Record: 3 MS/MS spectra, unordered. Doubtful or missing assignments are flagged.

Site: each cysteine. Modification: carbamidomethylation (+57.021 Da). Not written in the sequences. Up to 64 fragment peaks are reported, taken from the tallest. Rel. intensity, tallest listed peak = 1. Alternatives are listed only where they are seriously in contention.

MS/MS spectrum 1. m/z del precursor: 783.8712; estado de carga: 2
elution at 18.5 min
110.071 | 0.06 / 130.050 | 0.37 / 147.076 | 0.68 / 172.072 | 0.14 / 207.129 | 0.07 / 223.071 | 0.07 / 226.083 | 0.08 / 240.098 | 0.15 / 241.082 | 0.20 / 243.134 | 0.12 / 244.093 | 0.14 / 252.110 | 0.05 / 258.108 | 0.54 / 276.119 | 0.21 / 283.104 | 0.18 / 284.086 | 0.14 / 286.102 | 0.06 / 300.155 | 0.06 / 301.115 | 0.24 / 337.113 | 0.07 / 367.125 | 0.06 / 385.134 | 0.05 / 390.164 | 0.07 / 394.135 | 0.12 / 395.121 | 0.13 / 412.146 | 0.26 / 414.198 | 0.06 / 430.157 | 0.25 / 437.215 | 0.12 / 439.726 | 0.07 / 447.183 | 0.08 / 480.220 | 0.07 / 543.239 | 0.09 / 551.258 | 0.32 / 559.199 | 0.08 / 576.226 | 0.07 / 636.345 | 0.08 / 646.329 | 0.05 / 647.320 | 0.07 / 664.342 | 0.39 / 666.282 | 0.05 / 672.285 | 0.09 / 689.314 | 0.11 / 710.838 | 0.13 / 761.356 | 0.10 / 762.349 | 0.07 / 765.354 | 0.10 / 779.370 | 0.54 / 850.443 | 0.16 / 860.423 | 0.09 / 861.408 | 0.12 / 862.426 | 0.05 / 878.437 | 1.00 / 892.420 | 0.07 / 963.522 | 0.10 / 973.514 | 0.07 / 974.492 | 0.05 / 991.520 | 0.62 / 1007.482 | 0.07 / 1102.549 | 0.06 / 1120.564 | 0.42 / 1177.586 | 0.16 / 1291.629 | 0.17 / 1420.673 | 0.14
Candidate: not identified
Observed mass: 1565.728 Da

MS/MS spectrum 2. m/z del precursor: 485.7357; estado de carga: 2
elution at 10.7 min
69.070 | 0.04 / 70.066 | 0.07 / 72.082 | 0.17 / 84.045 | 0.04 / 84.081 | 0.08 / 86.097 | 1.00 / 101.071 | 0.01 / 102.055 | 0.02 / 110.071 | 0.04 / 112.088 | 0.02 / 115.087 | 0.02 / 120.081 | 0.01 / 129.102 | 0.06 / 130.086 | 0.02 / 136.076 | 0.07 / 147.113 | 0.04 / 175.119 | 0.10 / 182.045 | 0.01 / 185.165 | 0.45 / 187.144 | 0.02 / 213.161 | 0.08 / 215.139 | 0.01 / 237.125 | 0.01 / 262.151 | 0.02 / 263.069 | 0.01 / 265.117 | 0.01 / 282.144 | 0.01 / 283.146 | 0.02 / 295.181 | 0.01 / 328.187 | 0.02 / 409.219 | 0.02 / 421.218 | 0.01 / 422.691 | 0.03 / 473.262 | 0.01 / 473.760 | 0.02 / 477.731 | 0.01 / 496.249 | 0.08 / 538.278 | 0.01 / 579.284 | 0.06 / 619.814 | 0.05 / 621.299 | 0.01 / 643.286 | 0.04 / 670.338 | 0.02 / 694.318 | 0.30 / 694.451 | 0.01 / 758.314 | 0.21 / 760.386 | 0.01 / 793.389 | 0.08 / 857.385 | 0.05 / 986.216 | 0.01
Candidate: LVDASM(+15.99)YR
Estimated confidence: outside chance, 30%
Alternatives: none of these, favoured, 70%
Observed mass: 969.457 Da
What each peak is: 72.082 [immonium V] | 86.097 [immonium L/I] | 112.088 [immonium R-NH3] | 136.076 [immonium Y] | 175.119 [y1] | 185.165 [a2] | 213.161 [b2] | 328.187 [b3] | 421.218 [y3-CH4SO] | 643.286 [y5] | 694.318 [y6-CH4SO] | 758.314 [y6] | 793.389 [y7-CH4SO] | 857.385 [y7]

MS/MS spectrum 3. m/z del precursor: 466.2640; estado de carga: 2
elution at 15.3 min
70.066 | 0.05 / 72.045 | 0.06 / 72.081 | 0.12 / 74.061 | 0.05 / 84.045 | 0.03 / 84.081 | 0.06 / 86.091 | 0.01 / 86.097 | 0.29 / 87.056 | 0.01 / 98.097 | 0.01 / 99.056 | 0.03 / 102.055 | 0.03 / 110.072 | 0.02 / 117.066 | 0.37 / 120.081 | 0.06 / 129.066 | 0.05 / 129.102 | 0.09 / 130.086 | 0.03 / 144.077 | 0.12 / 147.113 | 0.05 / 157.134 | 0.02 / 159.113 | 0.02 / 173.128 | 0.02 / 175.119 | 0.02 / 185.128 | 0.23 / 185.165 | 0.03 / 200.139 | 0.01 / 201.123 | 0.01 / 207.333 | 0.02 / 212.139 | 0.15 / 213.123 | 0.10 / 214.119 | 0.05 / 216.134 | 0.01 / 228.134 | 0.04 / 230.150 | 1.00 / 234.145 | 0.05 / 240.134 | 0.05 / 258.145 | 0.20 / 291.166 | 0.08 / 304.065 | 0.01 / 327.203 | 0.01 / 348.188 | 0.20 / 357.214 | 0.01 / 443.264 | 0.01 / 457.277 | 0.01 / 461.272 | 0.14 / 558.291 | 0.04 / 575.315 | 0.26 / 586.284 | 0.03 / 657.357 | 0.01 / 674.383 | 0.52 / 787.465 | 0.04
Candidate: KEVVNSQK
Estimated confidence: outside chance, 30%
Alternatives: none of these, favoured, 70%
Observed mass: 930.513 Da
What each peak is: 72.081 [immonium V] | 84.045 [immonium E-H2O] | 84.081 [immonium K-NH3] | 87.056 [immonium N] | 102.055 [immonium E] | 129.102 [y1-H2O] | 130.086 [y1-NH3] | 147.113 [y1] | 214.119 [int VN] | 230.150 [a2] | 240.134 [b2-H2O] | 258.145 [b2] | 357.214 [b3] | 558.291 [y5-NH3] | 575.315 [y5] | 657.357 [b6] | 674.383 [y6]

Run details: Digestion: trypsin. Precursors were fragmented using HCD; instrument: Q Exactive HF.